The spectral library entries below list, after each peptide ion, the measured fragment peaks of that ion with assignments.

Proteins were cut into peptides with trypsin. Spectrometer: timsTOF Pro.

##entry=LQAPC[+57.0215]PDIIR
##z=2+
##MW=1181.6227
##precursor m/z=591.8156
m/e       Int.      assignment
242.148   38        b2+
258.088   23        int(PC[+57.0215])
288.200   15        y2+
313.183   47        b3+
329.125   16        int(APC[+57.0215])
401.286   42        y3+
411.656   13
413.157   11
442.219   19
451.240   15
470.187   13
471.246   76        y8++
505.232   11
519.229   14
526.265   27        y9-H2O++
534.222   10
535.768   16
541.199   13
552.242   14
561.257   10
576.781   11
582.290   11
582.777   22
596.333   22        y5-NH3+
613.362   317       y5+
636.336   10
752.355   33
773.395   131       y6+
775.377   44
779.395   11
783.397   15
786.384   10
839.383   24
853.428   21        y7-NH3+
870.443   1000      y7+
898.473   14
923.468   19        y8-H2O+
925.456   11
941.482   593       y8+
941.705   10
970.432   78
972.428   12
1052.521  92        y9-NH3+
1055.476  13
1070.535  18
1147.639  39
1165.529  80
1182.545  228
Confidence: 0.99